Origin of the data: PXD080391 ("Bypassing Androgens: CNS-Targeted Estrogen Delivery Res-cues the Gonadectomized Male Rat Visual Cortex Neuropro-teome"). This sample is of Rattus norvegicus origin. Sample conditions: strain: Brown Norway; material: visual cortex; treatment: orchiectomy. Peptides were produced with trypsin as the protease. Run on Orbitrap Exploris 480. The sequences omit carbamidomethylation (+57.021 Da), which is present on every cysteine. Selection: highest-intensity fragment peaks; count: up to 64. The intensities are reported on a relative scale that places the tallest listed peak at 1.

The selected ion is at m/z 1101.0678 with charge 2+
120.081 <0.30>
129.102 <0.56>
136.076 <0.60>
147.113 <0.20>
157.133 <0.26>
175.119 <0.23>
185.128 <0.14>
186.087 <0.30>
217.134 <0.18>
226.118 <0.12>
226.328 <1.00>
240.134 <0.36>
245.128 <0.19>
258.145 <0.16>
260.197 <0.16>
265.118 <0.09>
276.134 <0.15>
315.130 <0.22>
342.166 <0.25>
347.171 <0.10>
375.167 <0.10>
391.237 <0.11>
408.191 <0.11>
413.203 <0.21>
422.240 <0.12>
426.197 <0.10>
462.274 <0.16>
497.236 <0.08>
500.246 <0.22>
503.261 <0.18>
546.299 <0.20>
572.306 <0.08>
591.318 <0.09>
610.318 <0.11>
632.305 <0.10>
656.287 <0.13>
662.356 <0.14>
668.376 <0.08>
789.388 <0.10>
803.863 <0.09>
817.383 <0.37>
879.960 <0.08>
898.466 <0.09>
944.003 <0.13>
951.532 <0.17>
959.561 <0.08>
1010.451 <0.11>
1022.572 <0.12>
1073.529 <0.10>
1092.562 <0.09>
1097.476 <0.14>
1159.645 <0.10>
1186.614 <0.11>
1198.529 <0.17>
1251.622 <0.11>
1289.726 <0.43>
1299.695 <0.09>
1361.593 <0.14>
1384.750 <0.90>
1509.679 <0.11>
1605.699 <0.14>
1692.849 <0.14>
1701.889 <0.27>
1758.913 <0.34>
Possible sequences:
* GQEKGPGYPQAEALLAEAMLK, 99%
Monoisotopic mass: 2200.1198 Da
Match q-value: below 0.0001
Protein's organism: Rattus norvegicus
Precursor neutral mass: 2200.121 Da
Assigned peaks: 129.102: y_1-H2O | 136.076: imm Y | 147.113: y_1 | 186.087: b_2 | 260.197: y_2 | 315.130: b_3 | 375.167: internal GPGY | 391.237: y_3 | 426.197: b_4-NH3 | 462.274: y_4 | 497.236: internal PQAEA | 500.246: b_5 | 591.318: y_5 | 610.318: internal PQAEAL | 662.356: y_6 | 789.388: a_8 | 817.383: b_8 | 879.960: y_17^2 | 944.003: y_18^2 | 959.561: y_9 | 1092.562: precursor-NH3^2 | 1159.645: y_11 | 1384.750: y_13 | 1701.889: y_16 | 1758.913: y_17
Further peaks fit a co-eluting peptide: AIYDIERPDLITYEPFYTSGYEDKQDR (3+, m/z 1099.86): 175.119: y_1 | 185.128: b_2 | 546.299: y_4 | 1010.451: y_8 | 1073.529: b_9 | 1186.614: b_10 | 1198.529: y_10 | 1299.695: b_11 | 1361.593: y_11 | 1692.849: b_14